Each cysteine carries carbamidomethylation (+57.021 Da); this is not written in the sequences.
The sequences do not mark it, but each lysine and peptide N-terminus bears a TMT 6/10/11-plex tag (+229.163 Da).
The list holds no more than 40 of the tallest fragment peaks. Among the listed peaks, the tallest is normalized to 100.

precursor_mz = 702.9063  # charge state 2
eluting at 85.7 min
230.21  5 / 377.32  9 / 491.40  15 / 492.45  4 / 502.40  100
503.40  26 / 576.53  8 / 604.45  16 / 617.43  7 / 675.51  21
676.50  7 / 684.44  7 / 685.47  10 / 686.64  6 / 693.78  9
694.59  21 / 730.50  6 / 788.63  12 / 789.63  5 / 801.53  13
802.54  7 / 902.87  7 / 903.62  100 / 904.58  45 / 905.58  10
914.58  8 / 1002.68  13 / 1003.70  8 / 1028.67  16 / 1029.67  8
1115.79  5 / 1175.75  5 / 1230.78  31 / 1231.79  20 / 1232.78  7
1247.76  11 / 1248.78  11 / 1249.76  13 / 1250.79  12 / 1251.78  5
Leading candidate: FNLAIDVIDR
Estimated probability: 0.99
Competing matches: none
Modified residues: only the fixed ones; Chemical formula: C61[13C]4H106N15[15N]O18; Theoretical neutral mass: 1403.7976 Da; Precursor mass error: +0.4 ppm; Bonds covered: 9 of 9; Source protein: Probable phosphoketolase (Synpcc7942_2080, Q31LF9); Location: 744-753; Taxon: Synechococcus elongatus
Peaks accounted for: 502.40 (y4+), 617.43 (y5+), 730.50 (y6+), 801.53 (y7+), 914.58 (y8+), 1028.67 (y9+), 377.32 (b1+), 491.40 (b2+), 604.45 (b3+), 675.51 (b4+), 788.63 (b5+), 903.62 (b6+), 1002.68 (b7+), 1115.79 (b8+), 1230.78 (b9+), 576.53 (a3+), 693.78 (prec-H2O++), 492.45 (b2+ iso1), 503.40 (y4+ iso1), 676.50 (b4+ iso1), 789.63 (b5+ iso1), 802.54 (y7+ iso1), 904.58 (b6+ iso1), 1003.70 (b7+ iso1), 1029.67 (y9+ iso1), 1231.79 (b9+ iso1)

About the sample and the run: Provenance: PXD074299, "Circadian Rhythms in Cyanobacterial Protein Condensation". organism=Synechococcus elongatus PCC 7942 = FACHB-805. Proteolytic enzyme: trypsin. MS2 spectra: CID, acquired on Orbitrap Fusion Lumos. Low-resolution MS/MS; allow 0.5 m/z on fragment masses.